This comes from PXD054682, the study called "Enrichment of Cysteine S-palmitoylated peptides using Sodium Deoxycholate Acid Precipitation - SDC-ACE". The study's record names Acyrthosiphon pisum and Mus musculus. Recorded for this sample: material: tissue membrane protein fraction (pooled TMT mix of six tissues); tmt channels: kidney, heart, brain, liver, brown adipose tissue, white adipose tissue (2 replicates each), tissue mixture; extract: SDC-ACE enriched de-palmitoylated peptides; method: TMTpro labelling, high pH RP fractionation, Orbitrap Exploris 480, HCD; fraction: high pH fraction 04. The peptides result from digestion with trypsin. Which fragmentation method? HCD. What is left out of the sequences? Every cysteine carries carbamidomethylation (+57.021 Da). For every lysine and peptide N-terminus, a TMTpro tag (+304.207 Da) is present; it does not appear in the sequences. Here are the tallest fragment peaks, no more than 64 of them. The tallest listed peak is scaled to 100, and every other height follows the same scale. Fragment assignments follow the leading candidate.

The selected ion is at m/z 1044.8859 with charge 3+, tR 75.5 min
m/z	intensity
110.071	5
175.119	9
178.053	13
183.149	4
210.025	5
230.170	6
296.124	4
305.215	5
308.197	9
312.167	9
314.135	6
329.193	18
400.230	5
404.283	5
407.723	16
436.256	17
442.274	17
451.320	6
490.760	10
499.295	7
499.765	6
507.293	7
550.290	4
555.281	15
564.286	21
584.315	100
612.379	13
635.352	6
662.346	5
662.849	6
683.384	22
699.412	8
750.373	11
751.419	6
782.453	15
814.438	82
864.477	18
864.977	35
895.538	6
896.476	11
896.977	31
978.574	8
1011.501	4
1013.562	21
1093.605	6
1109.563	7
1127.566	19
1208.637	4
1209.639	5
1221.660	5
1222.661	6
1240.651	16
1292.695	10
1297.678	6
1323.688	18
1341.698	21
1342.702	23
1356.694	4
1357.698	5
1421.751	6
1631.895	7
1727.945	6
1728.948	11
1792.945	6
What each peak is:
m/z 110.071: H immonium
m/z 175.119: y1+
m/z 296.124: internal PSE-H2O
m/z 305.215: tag ion
m/z 308.197: internal PPI
m/z 312.167: y3-NH3+
m/z 314.135: internal PSE
m/z 329.193: y3+
m/z 400.230: y4+
m/z 407.723: b5++
m/z 436.256: internal PPIQ
m/z 442.274: b1+
m/z 490.760: b7-H2O++
m/z 499.295: b2+
m/z 499.765: b7++
m/z 507.293: internal PPIQA
m/z 555.281: b8-H2O++
m/z 564.286: b8++
m/z 584.315: y6+
m/z 612.379: b3+
m/z 635.352: internal PPIQAQ
m/z 662.346: b10-H2O++
m/z 662.849: b10-H2O++ iso1
m/z 683.384: y7+
m/z 699.412: b4+
m/z 782.453: y8+
m/z 814.438: b5+
m/z 864.477: y17-CH4SO++
m/z 864.977: y17-CH4SO++ iso1
m/z 895.538: y9+
m/z 896.476: y17++
m/z 978.574: y10-CH4SO+
m/z 1093.605: y11-CH4SO+
m/z 1109.563: b8-H2O+
m/z 1127.566: b8+
m/z 1221.660: y12-CH4SO+
m/z 1222.661: y12-CH4SO+ iso1
m/z 1240.651: b9+
m/z 1292.695: y13-CH4SO+
m/z 1323.688: b22++
m/z 1341.698: b10+
m/z 1342.702: b10+ iso1
m/z 1356.694: y13+
m/z 1357.698: y13+ iso1
m/z 1727.945: y17-CH4SO+
m/z 1728.948: y17-CH4SO+ iso1
Putative peptide: HGLSDPSEITPPIQAQDM[Oxidation]IVVPSAPGR, 0.99
Chemical formula: C130[13C]7H223N35[15N]2O44S
Monoisotopic mass: 3131.6246 Da
Mass error: +3.6 ppm
Bonds covered: 18 of 26
Protein: Myomesin 2 (Myom2, Q14BI5)
Protein positions: 591-617
Protein's organism: Mus musculus
Observed mass: 3131.636 Da
Order not shown by the fragments: P6-S7, P11-Q14, A15-M18, P25-G26